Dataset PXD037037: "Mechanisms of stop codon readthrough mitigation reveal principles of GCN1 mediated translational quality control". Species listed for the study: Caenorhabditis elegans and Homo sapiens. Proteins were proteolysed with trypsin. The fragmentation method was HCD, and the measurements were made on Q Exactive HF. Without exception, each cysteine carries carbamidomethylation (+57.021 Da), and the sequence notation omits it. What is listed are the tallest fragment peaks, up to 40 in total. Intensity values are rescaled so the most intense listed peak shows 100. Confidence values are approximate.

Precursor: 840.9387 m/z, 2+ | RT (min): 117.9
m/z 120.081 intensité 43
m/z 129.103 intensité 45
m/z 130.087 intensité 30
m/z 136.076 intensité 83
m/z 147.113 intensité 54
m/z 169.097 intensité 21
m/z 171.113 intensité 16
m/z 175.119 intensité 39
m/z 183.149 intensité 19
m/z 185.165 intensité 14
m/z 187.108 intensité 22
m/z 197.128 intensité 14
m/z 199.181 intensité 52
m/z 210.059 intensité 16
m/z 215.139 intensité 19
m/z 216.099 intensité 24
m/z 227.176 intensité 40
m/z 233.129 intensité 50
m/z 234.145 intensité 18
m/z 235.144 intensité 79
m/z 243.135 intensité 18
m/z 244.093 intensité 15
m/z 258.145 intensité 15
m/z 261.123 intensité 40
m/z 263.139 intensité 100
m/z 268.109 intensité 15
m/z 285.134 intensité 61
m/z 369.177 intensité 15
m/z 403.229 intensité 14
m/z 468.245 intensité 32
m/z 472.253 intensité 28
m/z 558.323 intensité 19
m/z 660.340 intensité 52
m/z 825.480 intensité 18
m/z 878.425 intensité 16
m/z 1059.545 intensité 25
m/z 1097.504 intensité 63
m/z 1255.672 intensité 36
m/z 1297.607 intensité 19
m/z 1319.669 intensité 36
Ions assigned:
| m/z | ion |
|---|---|
| 147.11 | y1 |
| 234.15 | y2 |
| 558.32 | y6 |
| 825.48 | y9 |
| 1059.55 | y11 |
| 1319.67 | y13 |
| 660.34 | y13^2+ |
| 263.14 | b2 |
| 129.10 | y1-H2O |
| 130.09 | y1-NH3 |
| 1255.67 | y13-CH4SO |
| 235.14 | a2 |
| 136.08 | immonium Y |
Interpretation: YVVPYSM[Oxidation]GPIGGPLSK (high)
Mods: oxidation on M7
Chemical formula: C78H121N17O22S
Theoretical neutral mass: 1679.8593 Da
Mass error: +2.1 ppm
Share of listed intensity explained: 45%
Bond coverage: 7 of 15
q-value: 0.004
Measured neutral mass: 1679.863 Da
Specificity: one end was not made by the enzyme